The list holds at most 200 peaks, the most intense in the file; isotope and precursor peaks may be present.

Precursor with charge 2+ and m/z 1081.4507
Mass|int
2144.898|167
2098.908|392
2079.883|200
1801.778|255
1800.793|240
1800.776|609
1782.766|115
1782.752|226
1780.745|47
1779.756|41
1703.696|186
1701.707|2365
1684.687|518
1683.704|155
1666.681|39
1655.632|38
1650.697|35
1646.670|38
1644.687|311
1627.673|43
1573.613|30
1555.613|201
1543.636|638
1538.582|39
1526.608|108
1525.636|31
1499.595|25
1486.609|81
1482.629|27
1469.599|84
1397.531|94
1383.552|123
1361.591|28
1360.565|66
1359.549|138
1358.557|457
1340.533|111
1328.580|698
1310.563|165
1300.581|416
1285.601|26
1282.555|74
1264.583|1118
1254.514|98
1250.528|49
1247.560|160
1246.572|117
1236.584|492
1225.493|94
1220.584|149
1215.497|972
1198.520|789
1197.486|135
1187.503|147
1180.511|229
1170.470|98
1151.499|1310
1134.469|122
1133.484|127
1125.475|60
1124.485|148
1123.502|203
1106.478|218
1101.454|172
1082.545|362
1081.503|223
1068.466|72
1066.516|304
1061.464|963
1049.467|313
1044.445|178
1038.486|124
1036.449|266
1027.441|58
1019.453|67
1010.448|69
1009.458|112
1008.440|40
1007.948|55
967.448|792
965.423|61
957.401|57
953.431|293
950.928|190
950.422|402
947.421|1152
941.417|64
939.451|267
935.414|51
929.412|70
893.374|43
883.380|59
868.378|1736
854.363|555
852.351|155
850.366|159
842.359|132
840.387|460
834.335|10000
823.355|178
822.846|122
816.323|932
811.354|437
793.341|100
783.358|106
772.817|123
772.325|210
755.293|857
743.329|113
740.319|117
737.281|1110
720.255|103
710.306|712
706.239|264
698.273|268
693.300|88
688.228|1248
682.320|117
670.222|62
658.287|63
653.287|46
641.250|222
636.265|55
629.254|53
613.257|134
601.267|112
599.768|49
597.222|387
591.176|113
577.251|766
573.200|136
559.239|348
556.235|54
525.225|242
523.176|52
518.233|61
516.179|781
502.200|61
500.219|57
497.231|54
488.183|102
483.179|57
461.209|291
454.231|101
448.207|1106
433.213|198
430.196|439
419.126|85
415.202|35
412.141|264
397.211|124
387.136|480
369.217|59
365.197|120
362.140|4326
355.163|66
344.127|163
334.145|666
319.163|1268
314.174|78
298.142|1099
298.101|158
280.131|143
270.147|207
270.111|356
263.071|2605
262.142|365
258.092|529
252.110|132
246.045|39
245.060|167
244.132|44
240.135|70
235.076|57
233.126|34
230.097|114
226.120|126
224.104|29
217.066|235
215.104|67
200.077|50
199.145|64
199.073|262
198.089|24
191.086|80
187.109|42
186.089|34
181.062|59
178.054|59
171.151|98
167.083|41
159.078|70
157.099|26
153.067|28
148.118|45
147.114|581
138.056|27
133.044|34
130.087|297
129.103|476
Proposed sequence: M(ox)DVVGTGQC(cam)HNIPC(cam)EEGDK
Estimated confidence: 99%
Formula: C85H136N26O34S3
Calculated monoisotopic mass: 2160.8874 Da
Mass error: -0.3 ppm
Bonds covered: 18 of 18
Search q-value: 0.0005
Source protein: Gamma-interferon-inducible protein 16 (IFI16, Q16666)
Residues the ladder does not order: none
Ion assignments: y1-H2O 129.103, y1-NH3 130.087, imm(C(cam)) 133.044, y1 147.114, y1 M+1 148.118, VG internal 157.099, GT internal 159.078, VV-CO internal 171.151, GQ internal 186.089, DV-CO internal 187.109, b2-CH4SO 199.073, VV internal 199.145, b2-CH4SO M+1 200.077, DV internal 215.104, PC(cam)-CO internal 230.097, a2 235.076, y2-H2O 244.132, b2-H2O 245.060, HN internal 252.110, PC(cam) internal 258.092, y2 262.142, b2 263.071, C(cam)H internal 298.101, b3-CH4SO 298.142, DVV internal 314.174, y3 319.163, a3 334.145, b3-H2O 344.127, b3 362.140, HNI internal 365.197, PC(cam)E internal 387.136, b4-CH4SO 397.211, C(cam)HN internal 412.141, C(cam)EE internal 419.126, y4-H2O 430.196, a4 433.213, y4 448.207, b5-CH4SO 454.231, b4 461.209, GQC(cam)H internal 483.179, b5-H2O 500.219, PC(cam)EE internal 516.179, b5 518.233, C(cam)HNI internal 525.225, y5-H2O 559.239, PC(cam)EEG internal 573.200, y5 577.251, y10(2+) 599.768, b6-H2O 601.267, b7-H2O 658.287, PC(cam)EEGD internal 688.228, y6-NH3 720.255, y6 737.281, y13(2+) 772.325, b14(2+) 793.341, y7-H2O 816.323, y14(2+) 822.846, y14(2+) M+1 823.355, y7 834.335, y15-H2O(2+) 842.359, y8-H2O 929.412, y17-H2O(2+) 941.417, y8 947.421, y17(2+) 950.422, y17(2+) M+1 950.928, y18(2+) 1007.948, y9-NH3 1044.445, y9 1061.464, b10 1101.454, b11-CH4SO 1151.499, y10-H2O 1180.511, a11 1187.503, b11-H2O 1197.486, y10 1198.520, b11 1215.497, b12-CH4SO 1264.583, a12 1300.581, b12-H2O 1310.563, b12 1328.580, y11-H2O 1340.533, y11 1358.557, y11 M+1 1359.549, y12-NH3 1469.599, y12 1486.609, y13-H2O 1525.636, y13-NH3 1526.608, y13 1543.636, y14 1644.687, y15-H2O 1683.704, y15-NH3 1684.687, y15 1701.707, b16-CH4SO 1779.756, b16-CH4SO M+1 1780.745, y16-H2O 1782.752, y16 1800.776, y16 M+1 1801.778

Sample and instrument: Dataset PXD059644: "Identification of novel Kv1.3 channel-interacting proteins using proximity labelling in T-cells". The sample under study is from Homo sapiens. Sample conditions: strain: Jurkat clone E6-1; material: cells; medium: RPMI-1640 with 10% FBS. Cleaved with trypsin. Data were collected on Q Exactive. Where isotope peaks gave a fragment's charge, it was converted to its singly charged m/z.